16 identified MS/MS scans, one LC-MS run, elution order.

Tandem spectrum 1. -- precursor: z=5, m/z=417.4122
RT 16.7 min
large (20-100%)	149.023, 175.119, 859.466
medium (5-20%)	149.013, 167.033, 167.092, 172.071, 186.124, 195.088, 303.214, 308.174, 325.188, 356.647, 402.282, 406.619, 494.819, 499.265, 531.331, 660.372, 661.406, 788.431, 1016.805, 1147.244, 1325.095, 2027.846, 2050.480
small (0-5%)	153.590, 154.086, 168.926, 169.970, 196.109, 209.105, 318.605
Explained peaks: 175.119 is y(1); 303.214 is y(2); 308.174 is internal LGH; 402.282 is y(3); 531.331 is y(4); 660.372 is y(5); 788.431 is y(6); 859.466 is y(7)
Proposed peptide: AGNVKDGM(+15.99)QLGHAQEEVKR (prob. 90%)

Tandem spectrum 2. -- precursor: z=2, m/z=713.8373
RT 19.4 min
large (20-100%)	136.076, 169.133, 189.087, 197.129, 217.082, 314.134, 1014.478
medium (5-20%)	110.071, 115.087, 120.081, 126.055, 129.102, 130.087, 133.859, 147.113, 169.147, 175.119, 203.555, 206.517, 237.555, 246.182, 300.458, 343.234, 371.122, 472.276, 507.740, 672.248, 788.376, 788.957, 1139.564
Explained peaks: 129.102 is y(1)-H2O; 130.087 is y(1)-NH3; 147.113 is y(1); 169.133 is internal PV-CO; 189.087 is a(2); 197.129 is internal PV; 217.082 is b(2); 246.182 is y(2); 314.134 is b(3); 343.234 is y(3); 472.276 is y(4); 507.740 is y(9)²⁺; 672.248 is internal PESNDE; 788.376 is y(7); 1014.478 is y(9)
Proposed peptide: SEPVPESNDEPVK (prob. 99%)

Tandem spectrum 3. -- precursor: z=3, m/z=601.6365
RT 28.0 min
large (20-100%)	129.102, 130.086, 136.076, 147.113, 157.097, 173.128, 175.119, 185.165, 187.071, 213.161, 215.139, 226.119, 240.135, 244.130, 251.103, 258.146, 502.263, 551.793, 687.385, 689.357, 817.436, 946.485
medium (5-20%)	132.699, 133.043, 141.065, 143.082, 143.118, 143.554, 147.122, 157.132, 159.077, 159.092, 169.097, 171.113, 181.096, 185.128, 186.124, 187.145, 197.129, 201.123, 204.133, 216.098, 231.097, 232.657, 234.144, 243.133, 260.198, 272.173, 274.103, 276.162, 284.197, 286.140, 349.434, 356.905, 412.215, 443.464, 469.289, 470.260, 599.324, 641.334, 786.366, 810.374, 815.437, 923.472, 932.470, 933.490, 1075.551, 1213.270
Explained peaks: 175.119 is y(1); 185.165 is a(2); 213.161 is b(2); 274.103 is internal GDT; 276.162 is y(2); 502.263 is y(4); 687.385 is y(6); 815.437 is y(7); 946.485 is y(8)
Proposed peptide: VLEEGDTIMQGKPETR (prob. 90%)

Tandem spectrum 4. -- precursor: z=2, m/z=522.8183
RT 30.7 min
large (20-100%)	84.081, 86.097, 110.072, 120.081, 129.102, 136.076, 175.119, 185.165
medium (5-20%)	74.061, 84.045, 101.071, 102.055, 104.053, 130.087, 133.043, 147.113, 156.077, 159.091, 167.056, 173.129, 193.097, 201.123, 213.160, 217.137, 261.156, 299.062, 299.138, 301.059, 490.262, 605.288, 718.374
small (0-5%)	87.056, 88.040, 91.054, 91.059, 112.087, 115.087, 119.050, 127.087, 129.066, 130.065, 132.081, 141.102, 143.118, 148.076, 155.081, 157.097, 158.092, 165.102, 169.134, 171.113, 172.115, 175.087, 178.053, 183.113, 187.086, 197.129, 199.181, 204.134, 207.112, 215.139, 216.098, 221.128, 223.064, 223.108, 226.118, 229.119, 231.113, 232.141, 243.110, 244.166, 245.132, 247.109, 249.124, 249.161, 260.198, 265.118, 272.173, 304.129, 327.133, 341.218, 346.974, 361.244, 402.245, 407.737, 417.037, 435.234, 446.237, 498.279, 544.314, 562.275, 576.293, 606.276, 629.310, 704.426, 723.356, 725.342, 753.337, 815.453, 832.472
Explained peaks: 74.061 is imm(T); 84.045 is imm(E-H2O); 84.081 is imm(K-NH3); 86.097 is imm(L/I); 101.071 is imm(Q); 102.055 is imm(E); 129.102 is y(1)-H2O; 130.087 is y(1)-NH3; 147.113 is y(1); 185.165 is a(2); 213.160 is b(2); 260.198 is y(2); 341.218 is b(3); 361.244 is y(3); 407.737 is y(7)-H2O²⁺; 815.453 is y(7)-NH3; 832.472 is y(7)
Proposed peptide: IVQETLTLK (prob. 98%)

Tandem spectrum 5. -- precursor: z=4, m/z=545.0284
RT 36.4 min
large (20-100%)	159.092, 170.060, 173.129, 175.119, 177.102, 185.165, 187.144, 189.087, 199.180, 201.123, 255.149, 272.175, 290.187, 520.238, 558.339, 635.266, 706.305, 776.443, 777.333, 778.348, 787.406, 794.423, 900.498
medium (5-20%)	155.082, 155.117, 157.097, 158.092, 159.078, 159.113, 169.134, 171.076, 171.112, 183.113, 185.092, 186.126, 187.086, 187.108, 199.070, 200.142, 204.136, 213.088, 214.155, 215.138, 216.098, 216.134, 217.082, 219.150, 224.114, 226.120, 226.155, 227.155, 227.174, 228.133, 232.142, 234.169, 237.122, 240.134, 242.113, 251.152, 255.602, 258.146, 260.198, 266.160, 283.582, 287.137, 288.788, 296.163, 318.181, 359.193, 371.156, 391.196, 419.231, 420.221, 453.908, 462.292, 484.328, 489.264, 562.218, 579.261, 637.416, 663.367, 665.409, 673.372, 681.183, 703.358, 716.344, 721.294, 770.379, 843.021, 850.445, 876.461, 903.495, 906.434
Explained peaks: 158.092 is y(1)-NH3; 175.119 is y(1); 199.180 is a(2); 227.174 is b(2); 287.137 is y(2)-NH3; 359.193 is internal TEK; 391.196 is y(3); 520.238 is y(4); 635.266 is y(5); 706.305 is y(6); 777.333 is y(7)
Proposed peptide: LLSATEKLEEASKAADESER (prob. 90%)

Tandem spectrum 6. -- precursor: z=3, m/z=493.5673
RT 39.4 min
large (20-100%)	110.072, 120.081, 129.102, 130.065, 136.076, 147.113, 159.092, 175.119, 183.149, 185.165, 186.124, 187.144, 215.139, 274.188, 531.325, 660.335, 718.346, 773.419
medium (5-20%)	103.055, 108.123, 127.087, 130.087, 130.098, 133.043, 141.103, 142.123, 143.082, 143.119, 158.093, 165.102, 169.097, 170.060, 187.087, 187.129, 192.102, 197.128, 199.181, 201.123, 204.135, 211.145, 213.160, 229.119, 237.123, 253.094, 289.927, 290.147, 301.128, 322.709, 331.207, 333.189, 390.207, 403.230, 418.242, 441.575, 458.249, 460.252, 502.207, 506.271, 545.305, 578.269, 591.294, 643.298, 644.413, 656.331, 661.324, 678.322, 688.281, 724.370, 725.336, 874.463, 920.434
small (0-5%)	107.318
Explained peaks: 110.072 is imm(H); 129.102 is y(1)-H2O; 130.087 is y(1)-NH3; 136.076 is imm(Y); 147.113 is y(1); 159.092 is imm(W); 186.124 is y(2)-H2O; 187.129 is y(2)-H2O 13C; 204.135 is y(2); 301.128 is b(2); 460.252 is y(5); 502.207 is b(5); 591.294 is y(6); 678.322 is y(7); 688.281 is b(6)
Proposed peptide: HYGSGWLSMANAGK (prob. 99%)

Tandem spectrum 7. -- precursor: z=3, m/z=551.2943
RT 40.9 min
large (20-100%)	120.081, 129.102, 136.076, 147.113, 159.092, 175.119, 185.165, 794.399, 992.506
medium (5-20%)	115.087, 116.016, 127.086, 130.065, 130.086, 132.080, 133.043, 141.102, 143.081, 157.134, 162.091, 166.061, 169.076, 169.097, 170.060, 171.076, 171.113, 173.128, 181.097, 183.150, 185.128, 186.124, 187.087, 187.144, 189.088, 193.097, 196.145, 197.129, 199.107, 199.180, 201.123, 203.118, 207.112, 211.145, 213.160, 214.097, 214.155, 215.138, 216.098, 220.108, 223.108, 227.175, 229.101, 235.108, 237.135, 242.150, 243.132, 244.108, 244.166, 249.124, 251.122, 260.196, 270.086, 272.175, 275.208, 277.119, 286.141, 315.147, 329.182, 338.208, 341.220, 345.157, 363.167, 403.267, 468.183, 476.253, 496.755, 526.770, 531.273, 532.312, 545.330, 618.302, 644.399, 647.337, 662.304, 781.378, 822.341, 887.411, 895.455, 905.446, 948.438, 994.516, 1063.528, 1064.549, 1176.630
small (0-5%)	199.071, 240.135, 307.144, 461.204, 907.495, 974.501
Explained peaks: 120.081 is imm(F); 129.102 is y(1)-H2O; 130.086 is y(1)-NH3; 147.113 is y(1); 207.112 is a(2); 235.108 is b(2); 275.208 is y(2); 329.182 is internal SQI; 345.157 is b(3)-H2O; 363.167 is b(3); 403.267 is y(4); 461.204 is internal PTFD; 476.253 is b(4); 496.755 is y(9)²⁺; 532.312 is y(5); 647.337 is y(6); 794.399 is y(7); 895.455 is y(8); 974.501 is y(9)-H2O; 992.506 is y(9); 1176.630 is y(11)
Proposed peptide: FSQILAPTFDEAGKK (prob. 99%)

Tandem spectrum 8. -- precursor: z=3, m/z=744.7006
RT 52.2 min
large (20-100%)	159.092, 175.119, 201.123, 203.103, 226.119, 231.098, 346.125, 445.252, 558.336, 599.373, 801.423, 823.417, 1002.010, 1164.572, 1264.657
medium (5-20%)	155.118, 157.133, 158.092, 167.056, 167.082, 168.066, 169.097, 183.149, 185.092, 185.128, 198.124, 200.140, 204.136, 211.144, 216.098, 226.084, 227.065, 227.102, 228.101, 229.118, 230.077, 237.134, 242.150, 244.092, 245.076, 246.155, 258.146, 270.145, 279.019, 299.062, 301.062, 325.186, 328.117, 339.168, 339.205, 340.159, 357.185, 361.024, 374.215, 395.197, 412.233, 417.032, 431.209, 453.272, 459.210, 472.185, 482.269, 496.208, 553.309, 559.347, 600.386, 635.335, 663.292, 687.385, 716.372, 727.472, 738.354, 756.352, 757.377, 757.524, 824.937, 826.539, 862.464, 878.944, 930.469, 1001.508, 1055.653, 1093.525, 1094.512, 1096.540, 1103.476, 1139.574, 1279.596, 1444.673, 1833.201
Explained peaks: 157.133 is internal LA-CO; 158.092 is y(1)-NH3; 175.119 is y(1); 183.149 is internal PI-CO; 185.128 is internal LA; 198.124 is internal QP-CO; 201.123 is internal DL-CO; 203.103 is a(2); 211.144 is internal PI; 216.098 is internal EN-CO; 226.084 is internal EN-H2O; 226.119 is internal QP; 227.065 is internal ED-H2O; 229.118 is internal DL; 231.098 is b(2); 242.150 is internal LQ; 244.092 is internal EN; 245.076 is internal ED; 246.155 is y(2); 328.117 is b(3)-H2O; 339.205 is internal LQP; 346.125 is b(3); 357.185 is y(3)-NH3; 374.215 is y(3); 445.252 is y(4); 459.210 is b(4); 482.269 is internal PIRD; 553.309 is internal PIRDA; 558.336 is y(5); 687.385 is y(6); 716.372 is internal PIRDAY; 801.423 is y(7); 823.417 is y(14)²⁺; 878.944 is y(15)-NH3²⁺; 930.469 is y(8); 1001.508 is y(17)²⁺; 1002.010 is y(17)²⁺ 13C; 1093.525 is y(9); 1139.574 is b(10); 1164.572 is y(10); 1279.596 is y(11)
Proposed peptide: TEDLQPIRDAYENELAQAR (prob. 99%)

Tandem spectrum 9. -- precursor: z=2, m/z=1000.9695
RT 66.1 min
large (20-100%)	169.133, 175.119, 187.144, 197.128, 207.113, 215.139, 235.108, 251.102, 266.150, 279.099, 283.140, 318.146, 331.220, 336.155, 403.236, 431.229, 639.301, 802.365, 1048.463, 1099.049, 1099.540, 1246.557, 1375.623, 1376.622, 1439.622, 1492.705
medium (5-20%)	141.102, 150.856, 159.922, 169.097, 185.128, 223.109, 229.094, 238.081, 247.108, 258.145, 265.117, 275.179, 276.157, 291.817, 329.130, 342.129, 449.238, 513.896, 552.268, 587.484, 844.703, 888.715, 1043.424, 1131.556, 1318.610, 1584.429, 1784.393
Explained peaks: 207.113 is a(2); 229.094 is internal GGN; 235.108 is b(2); 258.145 is y(2)-H2O; 276.157 is y(2); 318.146 is b(3)-H2O; 336.155 is b(3); 431.229 is b(4)-H2O; 449.238 is b(4); 552.268 is y(4); 639.301 is y(5); 802.365 is y(6); 1048.463 is y(8)-CH4SO; 1375.623 is y(12)-CH4SO; 1376.622 is y(12)-CH4SO 13C; 1439.622 is y(12)
Proposed peptide: AYTLLGGNVYM(+15.99)YSFEEK (prob. 98%)

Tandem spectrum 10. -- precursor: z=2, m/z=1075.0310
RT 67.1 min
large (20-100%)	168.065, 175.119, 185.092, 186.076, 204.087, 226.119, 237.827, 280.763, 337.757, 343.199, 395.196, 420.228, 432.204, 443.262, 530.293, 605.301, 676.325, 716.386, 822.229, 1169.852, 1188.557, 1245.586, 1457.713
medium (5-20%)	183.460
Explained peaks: 443.262 is y(4); 530.293 is y(5); 605.301 is b(6); 716.386 is y(7); 1188.557 is y(11); 1245.586 is y(12); 1457.713 is y(14)
Proposed peptide: IGEGTFSLVGGNWDSVSPQAK (prob. 90%)

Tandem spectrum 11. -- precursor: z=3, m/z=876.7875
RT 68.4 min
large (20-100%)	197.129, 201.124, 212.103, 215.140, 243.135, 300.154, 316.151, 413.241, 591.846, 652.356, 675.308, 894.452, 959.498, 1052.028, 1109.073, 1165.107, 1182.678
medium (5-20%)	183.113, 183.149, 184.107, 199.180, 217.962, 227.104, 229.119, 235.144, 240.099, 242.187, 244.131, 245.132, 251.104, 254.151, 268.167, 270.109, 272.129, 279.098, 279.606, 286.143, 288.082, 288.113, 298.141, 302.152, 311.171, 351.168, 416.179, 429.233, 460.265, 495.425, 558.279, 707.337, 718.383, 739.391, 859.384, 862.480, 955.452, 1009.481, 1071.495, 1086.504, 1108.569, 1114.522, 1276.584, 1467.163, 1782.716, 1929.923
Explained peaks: 286.143 is internal LGD; 298.141 is internal LSD-H2O; 300.154 is b(3); 316.151 is internal LSD; 413.241 is b(4); 429.233 is internal ILSD; 460.265 is y(3); 894.452 is y(15)²⁺; 959.498 is y(7); 1052.028 is y(18)²⁺; 1108.569 is y(19)²⁺; 1114.522 is y(9)-NH3; 1165.107 is y(20)²⁺
Proposed peptide: AVEILSDITQNSLLGDQEIERER (prob. 90%)

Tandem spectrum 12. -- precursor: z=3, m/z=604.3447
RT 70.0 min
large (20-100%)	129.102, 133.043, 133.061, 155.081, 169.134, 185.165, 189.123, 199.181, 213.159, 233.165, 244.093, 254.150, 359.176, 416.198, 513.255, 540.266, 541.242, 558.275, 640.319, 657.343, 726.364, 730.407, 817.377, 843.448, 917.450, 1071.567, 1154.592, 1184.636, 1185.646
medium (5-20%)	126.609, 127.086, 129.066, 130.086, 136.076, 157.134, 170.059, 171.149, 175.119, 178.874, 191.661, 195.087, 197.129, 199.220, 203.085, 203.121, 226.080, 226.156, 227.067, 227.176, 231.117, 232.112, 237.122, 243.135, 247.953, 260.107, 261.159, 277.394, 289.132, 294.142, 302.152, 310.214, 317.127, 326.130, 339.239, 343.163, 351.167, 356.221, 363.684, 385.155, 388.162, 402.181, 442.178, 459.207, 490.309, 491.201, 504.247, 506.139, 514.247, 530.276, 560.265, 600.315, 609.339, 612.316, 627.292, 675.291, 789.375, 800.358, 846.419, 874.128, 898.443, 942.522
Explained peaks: 136.076 is imm(Y); 175.119 is y(1); 233.165 is a(2); 261.159 is b(2); 609.339 is y(5); 843.448 is y(7); 942.522 is y(8); 1071.567 is y(9); 1184.636 is y(10); 1185.646 is y(10) 13C
Proposed peptide: FLGPVLLEVPHYASLR (prob. 90%)

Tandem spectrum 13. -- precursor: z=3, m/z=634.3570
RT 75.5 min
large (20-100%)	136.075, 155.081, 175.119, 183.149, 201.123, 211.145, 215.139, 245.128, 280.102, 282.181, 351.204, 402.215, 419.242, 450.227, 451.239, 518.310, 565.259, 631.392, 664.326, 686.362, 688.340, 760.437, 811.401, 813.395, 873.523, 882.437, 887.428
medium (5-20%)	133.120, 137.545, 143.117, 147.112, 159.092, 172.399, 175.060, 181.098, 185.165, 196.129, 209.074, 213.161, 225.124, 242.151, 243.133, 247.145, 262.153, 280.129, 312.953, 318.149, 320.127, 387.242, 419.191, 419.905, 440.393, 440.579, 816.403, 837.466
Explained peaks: 175.119 is y(1); 185.165 is a(2); 213.161 is b(2); 320.127 is internal TM(+15.99)A; 402.215 is y(3)-NH3; 419.242 is y(3); 518.310 is y(4); 631.392 is y(5); 686.362 is b(7); 760.437 is y(6); 873.523 is y(7)
Proposed peptide: VLTM(+15.99)APGLTQLEIVPFR (prob. 95%)

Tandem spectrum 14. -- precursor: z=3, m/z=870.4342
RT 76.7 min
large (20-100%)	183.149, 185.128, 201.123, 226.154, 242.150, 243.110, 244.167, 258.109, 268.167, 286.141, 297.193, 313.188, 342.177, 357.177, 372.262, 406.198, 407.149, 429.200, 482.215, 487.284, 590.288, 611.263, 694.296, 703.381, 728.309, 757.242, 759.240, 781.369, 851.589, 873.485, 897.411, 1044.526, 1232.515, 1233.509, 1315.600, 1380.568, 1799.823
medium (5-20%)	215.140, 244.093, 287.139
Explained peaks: 185.128 is b(2); 242.150 is b(3); 268.167 is internal PGL; 286.141 is internal VDA; 313.188 is b(4); 372.262 is y(3); 487.284 is y(4); 1315.600 is y(10); 1799.823 is y(15)
Proposed peptide: AIGALVDAVGPGLC(+57.02)PDWEDWDPKK (prob. 90%)

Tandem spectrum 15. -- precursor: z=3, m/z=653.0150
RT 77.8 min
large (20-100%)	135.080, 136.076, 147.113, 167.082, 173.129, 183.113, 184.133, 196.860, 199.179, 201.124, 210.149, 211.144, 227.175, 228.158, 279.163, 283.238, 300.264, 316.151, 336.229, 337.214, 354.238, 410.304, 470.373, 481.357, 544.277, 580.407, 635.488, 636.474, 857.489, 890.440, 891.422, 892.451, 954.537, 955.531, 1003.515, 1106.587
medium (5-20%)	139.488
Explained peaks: 136.076 is imm(Y); 147.113 is y(1); 544.277 is y(4); 857.489 is y(7); 890.440 is b(8); 954.537 is y(8); 1003.515 is b(9)
Proposed peptide: IGEKEFADIPSLLSFYK (prob. 90%)

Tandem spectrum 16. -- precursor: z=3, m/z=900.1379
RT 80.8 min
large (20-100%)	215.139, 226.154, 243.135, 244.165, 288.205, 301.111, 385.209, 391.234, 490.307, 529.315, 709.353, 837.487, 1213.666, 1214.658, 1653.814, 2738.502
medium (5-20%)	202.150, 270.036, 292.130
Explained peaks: 226.154 is y(2)-H2O; 244.165 is y(2); 292.130 is internal YQ; 385.209 is b(4); 391.234 is y(3); 490.307 is y(4); 837.487 is y(7); 1213.666 is b(12)
Proposed peptide: LVDGVLHPPDGLWGNYQYLAVFPK (prob. 90%)

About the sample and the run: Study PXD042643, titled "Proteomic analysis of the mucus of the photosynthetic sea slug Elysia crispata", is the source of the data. Origin (species): Elysia crispata. The study characterises the protein composition of mucus secreted by the photosynthetic sea slug Elysia crispata. Mucus was collected from laboratory-reared adults as three pooled samples (seven animals each) to assess sampling reproducibility and annotate mucus protein functions. Experimental condition: material: mucus; time: adult. Digest: trypsin. The instrument in this experiment was Q Exactive; ions were fragmented by HCD.